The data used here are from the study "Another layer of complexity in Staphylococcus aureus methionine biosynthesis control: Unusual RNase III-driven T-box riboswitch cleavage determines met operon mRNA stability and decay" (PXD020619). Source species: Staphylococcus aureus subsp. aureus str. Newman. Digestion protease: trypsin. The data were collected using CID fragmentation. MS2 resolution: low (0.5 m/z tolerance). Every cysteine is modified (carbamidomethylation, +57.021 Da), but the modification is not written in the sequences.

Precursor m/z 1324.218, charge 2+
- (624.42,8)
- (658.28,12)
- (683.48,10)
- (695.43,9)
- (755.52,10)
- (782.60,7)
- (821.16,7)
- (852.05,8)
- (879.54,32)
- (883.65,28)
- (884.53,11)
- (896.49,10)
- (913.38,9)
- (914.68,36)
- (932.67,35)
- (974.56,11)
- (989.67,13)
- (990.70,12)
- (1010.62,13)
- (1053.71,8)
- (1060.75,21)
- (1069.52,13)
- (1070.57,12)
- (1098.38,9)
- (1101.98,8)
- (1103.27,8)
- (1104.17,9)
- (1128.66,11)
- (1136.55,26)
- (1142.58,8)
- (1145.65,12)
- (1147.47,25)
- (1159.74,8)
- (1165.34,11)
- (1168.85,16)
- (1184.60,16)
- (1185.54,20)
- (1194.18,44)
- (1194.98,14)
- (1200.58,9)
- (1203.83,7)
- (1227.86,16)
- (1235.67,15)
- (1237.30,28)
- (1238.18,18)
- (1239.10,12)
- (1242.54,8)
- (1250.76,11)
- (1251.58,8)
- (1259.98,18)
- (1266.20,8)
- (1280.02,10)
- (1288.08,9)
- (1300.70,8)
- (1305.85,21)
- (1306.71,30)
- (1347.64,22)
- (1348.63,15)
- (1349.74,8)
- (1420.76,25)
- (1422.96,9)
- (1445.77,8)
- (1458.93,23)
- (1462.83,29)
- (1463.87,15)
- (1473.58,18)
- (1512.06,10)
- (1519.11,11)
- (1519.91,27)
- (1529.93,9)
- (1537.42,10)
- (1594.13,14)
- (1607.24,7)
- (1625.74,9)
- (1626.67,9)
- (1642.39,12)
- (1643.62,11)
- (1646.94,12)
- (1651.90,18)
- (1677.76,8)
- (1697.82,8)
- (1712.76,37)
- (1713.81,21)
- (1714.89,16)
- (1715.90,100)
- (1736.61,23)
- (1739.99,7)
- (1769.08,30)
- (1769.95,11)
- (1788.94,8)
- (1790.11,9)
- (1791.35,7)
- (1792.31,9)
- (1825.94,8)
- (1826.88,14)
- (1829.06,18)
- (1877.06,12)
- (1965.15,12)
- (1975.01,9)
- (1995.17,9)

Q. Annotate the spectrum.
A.
782.60,y6
879.54,y7 +P
1136.55,y9 +EQ
1235.67,y10 +V
1306.71,y11 +A
1420.76,y12 +N
1519.91,y13 +V
1715.90,y15 +PV
1829.06,y16 +L
1965.15,y17 +K[Label:13C(6)15N(2)]
683.48,b7
932.67,b9 +K[Label:13C(6)15N(2)]L
1128.66,b11 +PV
1227.86,b12 +V
1512.06,b15 +NAV
821.16,b16++ +E
1769.08,b17 +Q
1995.17,b19 +PE
1697.82,y15-H2O
914.68,b9-H2O
1769.95,b17 isotope

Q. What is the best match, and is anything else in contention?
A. LGLGNIDK[Label:13C(6)15N(2)]LPVVNAVEQPEAYYTK[Label:13C(6)15N(2)]
Certainty: 99%

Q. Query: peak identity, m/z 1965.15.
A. The peak at m/z 1965.15 belongs to y17, i.e. the last 17 residues (KLPVVNAVEQPEAYYTK), charge 1+.